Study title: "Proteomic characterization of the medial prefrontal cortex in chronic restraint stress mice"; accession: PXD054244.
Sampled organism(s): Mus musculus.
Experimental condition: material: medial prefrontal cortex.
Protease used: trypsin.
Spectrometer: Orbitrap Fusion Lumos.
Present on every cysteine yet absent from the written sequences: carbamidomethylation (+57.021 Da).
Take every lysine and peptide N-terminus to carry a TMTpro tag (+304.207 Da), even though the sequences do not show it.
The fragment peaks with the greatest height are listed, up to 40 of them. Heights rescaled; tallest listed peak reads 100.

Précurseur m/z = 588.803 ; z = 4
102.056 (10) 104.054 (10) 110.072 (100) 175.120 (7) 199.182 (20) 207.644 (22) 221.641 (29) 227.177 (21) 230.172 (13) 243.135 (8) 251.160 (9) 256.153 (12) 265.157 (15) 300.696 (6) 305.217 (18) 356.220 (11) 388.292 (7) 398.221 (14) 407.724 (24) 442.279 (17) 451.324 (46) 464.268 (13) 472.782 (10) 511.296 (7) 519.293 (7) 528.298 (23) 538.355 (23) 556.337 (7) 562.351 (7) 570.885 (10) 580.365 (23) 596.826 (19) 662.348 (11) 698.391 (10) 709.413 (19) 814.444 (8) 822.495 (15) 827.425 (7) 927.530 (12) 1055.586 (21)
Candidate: HSVGELQHMMAECSK
Chance of being right: 0.99
Elemental formula: C86[13C]14H164N24[15N]4O30S3
Cleavages seen: 11 of 14
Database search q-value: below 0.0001
Protein match: Carnitine O-palmitoyltransferase 2, mitochondrial (Cpt2, P52825)
Location: 523-537
Species: Mus musculus
Annotated peaks: y1 at 451.324, y2 at 538.355, y3 at 698.391, y4 at 827.425, b1 at 442.279, b1^2+ at 221.641, b2^2+ at 265.157, b5 at 814.444, b5^2+ at 407.724, b6 at 927.530, b6^2+ at 464.268, b7 at 1055.586, b7^2+ at 528.298, b8^2+ at 596.826, b8^3+ at 398.221, b9^2+ at 662.348, b2-H2O at 511.296, b2-H2O^2+ at 256.153, b7-H2O^2+ at 519.293, internal-EL at 243.135, imm(E) at 102.056, imm(M) at 104.054, imm(H) at 110.072, tag ion at 305.217